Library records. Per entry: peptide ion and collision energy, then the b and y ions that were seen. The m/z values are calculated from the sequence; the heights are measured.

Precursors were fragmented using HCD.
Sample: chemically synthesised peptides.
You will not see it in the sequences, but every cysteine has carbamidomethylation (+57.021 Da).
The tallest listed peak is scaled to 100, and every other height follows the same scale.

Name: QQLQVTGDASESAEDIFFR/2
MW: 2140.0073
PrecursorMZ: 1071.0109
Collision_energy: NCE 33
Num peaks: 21
175.119 24 y1
257.124 28 b2
322.187 10 y2
370.208 29 b3
469.256 16 y3
498.267 7 b4
582.340 44 y4
697.367 15 y5
826.409 7 y6
897.446 10 y7
984.479 27 y8
1113.521 10 y9
1200.553 32 y10
1271.590 50 y11
1386.617 17 y12
1443.639 63 y13
1444.655 21 b14
1544.686 100 y14
1643.755 38 y15
1771.813 16 y16
1884.897 16 y17

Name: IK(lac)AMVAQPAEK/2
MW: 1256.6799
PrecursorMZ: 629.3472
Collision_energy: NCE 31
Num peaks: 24
147.113 7 y1
276.155 6 y2
314.207 66 b2
343.699 1 b6++
347.193 3 y3
371.708 1 y7++
385.245 41 b3
407.728 1 b7++
437.229 1 y8++
444.245 99 y4
456.255 1 b8++
491.773 1 b9++
516.285 7 b4
572.304 9 y5
572.805 9 y10++
615.353 3 b5
643.341 29 y6
686.391 2 b6
742.409 24 y7
814.449 3 b7
873.450 37 y8
944.487 100 y9
1111.582 1 b10
1144.603 7 y10

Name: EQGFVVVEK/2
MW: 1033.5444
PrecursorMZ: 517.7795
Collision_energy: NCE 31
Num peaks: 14
147.113 85 y1
258.108 14 b2
276.155 58 y2
287.184 1 y5++
315.130 9 b3
360.718 1 y6++
375.224 86 y3
389.229 5 y7++
462.198 1 b4
474.292 90 y4
561.267 2 b5
573.361 78 y5
720.429 17 y6
777.451 100 y7

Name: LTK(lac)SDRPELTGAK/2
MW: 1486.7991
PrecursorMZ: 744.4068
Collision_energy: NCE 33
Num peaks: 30
147.113 100 y1
215.139 23 b2
218.150 51 y2
275.171 52 y3
376.219 46 y4
415.255 7 b3
436.253 8 y8++
489.303 17 y5
500.259 10 b8++
537.283 5 y10++
556.801 10 b9++
607.325 7 b10++
617.314 6 b5
618.346 4 y6
635.836 11 b11++
637.341 46 y11++
671.354 6 b12++
687.865 72 y12++
715.398 14 y7
773.415 21 b6
871.500 33 y8
986.527 12 y9
999.511 59 b8
1073.559 59 y10
1112.595 35 b9
1213.642 34 b10
1270.664 35 b11
1273.675 37 y11
1341.701 59 b12
1374.722 13 y12

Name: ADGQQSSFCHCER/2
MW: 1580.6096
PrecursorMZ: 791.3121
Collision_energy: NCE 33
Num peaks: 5
175.119 100 y1
187.071 17 b2
244.093 93 b3
304.162 72 y2
372.151 35 b4

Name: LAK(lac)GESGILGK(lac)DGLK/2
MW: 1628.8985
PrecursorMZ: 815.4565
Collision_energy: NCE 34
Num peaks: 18
147.113 38 y1
185.128 16 b2
260.197 19 y2
317.218 31 y3
385.245 49 b3
432.245 27 y4
442.266 24 b4
632.361 15 y5
689.383 69 y6
715.362 8 b7
723.396 7 y13++
802.467 59 y7
915.551 14 y8
972.572 37 y9
1059.604 66 y10
1188.647 23 y11
1245.668 100 y12
1445.785 9 y13

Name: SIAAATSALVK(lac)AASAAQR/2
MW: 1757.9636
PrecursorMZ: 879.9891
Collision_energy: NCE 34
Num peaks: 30
175.119 19 y1
201.123 33 b2
272.160 51 b3
303.178 10 y2
343.198 26 b4
374.215 18 y3
414.235 10 b5
445.252 21 y4
487.275 1 y9++
515.282 7 b6
532.284 39 y5
543.314 4 b11++
602.314 3 b7
603.321 45 y6
614.351 3 b13++
673.352 5 b8
674.358 67 y7
786.436 6 b9
874.474 100 y8
885.504 4 b10
973.543 92 y9
1085.620 1 b11
1086.627 84 y10
1157.664 55 y11
1227.694 3 b13
1244.696 72 y12
1345.743 73 y13
1416.781 38 y14
1487.818 11 y15
1558.855 8 y16

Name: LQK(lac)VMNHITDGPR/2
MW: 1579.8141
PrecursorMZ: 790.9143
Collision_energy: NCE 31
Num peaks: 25
175.119 75 y1
242.150 19 b2
272.172 7 y2
329.193 100 y3
398.209 1 y7++
442.266 56 b3
444.220 9 y4
455.230 3 y8++
462.242 1 b7++
520.751 8 y9++
541.334 9 b4
545.268 30 y5
570.285 6 y10++
658.352 34 y6
670.343 16 y11++
672.375 1 b5
734.372 2 y12++
795.411 17 y7
909.454 36 y8
923.477 3 b7
1036.561 16 b8
1040.494 41 y9
1139.563 22 y10
1252.635 10 b10
1339.679 30 y11

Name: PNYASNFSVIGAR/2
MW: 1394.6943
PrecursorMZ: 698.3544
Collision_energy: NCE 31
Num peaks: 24
175.119 17 y1
212.103 100 b2
246.156 4 y2
303.178 22 y3
375.166 41 b3
375.219 1 y7++
416.262 13 y4
446.203 9 b4
515.330 12 y5
533.235 3 b5
592.807 1 y11++
602.362 25 y6
647.278 1 b6
649.828 1 y12++
749.430 21 y7
794.347 1 b7
863.473 22 y8
950.505 63 y9
980.447 1 b9
1021.543 48 y10
1093.531 1 b10
1150.553 1 b11
1184.606 39 y11
1298.649 15 y12

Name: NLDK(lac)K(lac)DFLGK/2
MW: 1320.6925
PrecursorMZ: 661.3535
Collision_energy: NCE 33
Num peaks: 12
147.113 16 y1
204.134 66 y2
228.134 34 b2
317.218 25 y3
343.161 10 b3
464.287 26 y4
490.277 5 y7++
543.277 4 b4
579.314 39 y5
779.430 51 y6
979.546 33 y7
1094.573 100 y8